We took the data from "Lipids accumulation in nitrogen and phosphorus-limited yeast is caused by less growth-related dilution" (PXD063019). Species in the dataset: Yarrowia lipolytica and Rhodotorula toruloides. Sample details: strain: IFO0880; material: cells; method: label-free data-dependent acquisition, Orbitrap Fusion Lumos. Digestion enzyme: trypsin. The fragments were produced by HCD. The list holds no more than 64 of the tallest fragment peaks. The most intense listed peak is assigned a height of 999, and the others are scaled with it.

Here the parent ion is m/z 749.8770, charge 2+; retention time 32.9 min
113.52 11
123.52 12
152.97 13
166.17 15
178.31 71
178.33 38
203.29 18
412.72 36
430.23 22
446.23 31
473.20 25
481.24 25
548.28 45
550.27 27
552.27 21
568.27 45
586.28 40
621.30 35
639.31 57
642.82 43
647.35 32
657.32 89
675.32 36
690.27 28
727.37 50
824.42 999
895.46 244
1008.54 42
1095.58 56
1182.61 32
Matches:
* ASSASSLAPPPSPSSR (very likely)
Mods: none; Elemental formula: C62H103N19O24; Explained intensity: 73%; Bond coverage: 7 of 15; Order taken from the database: A1-A4, P10-S12, P13-R16
Peak identities: y(8)++ = 412.72; y(4) = 446.23; b(6)-H2O = 473.20; b(7)-H2O = 586.28; b(8)-H2O = 657.32; y(7) = 727.37; y(8) = 824.42; y(9) = 895.46; y(10) = 1008.54; y(11) = 1095.58; y(12) = 1182.61